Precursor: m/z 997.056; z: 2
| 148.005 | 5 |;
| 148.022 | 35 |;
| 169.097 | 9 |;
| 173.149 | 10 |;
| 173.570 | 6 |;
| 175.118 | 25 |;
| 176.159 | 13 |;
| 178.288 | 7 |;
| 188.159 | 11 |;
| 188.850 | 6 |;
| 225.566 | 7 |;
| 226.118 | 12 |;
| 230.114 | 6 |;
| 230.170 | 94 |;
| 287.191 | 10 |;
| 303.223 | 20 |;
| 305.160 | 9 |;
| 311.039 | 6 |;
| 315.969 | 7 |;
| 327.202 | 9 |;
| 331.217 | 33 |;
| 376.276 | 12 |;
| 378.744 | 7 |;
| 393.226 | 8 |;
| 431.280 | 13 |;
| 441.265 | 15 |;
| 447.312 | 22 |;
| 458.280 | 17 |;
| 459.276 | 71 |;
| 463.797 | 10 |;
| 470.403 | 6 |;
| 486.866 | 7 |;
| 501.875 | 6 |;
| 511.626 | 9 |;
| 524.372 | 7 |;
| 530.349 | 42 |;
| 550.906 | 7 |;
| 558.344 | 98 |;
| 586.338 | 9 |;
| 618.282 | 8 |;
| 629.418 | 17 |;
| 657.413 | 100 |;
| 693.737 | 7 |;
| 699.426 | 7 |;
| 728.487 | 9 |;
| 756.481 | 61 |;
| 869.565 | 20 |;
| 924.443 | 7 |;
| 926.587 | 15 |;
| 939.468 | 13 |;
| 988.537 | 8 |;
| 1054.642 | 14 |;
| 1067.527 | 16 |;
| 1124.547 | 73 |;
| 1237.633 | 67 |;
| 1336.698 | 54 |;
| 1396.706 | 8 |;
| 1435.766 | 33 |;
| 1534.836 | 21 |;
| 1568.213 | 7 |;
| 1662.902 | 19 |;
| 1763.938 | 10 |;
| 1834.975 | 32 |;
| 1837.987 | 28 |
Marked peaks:
- 175.118: y_1
- 393.226: y_3
- 939.468: y_9
- 1067.527: y_11
- 1124.547: y_12
- 1237.633: y_13
- 1336.698: y_14
- 1435.766: y_15
- 1534.836: y_16
- 1662.902: y_17
- 331.217: b_1
- 459.276: b_2
- 558.344: b_3
- 657.413: b_4
- 756.481: b_5
- 869.565: b_6
- 926.587: b_7
- 1054.642: b_9
- 305.160: y_2-NH3
- 441.265: b_2-H2O
- 303.223: a_1
- 431.280: a_2
- 530.349: a_3
- 629.418: a_4
- 728.487: a_5
- 988.537: parent-NH3++
- 169.097: int. PA
- 226.118: int. AGP
- 230.114: int. SAA
- 327.202: int. QVV
- 230.170: cleaved tag
Rank 1: [+229.1629]-TQVVVLGAGPAGYSAAFR
Probability correct: 0.99
Other possibilities: none close
Modifications: a TMT 6/10/11-plex tag on the N-terminus; Molecular formula: C88[13C]4H146N23[15N]O25; Calculated monoisotopic mass: 1992.0996 Da; Bonds covered: 10 of 17; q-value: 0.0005

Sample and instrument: Enzyme used for proteolysis: trypsin. MS instrument: Orbitrap Fusion Lumos.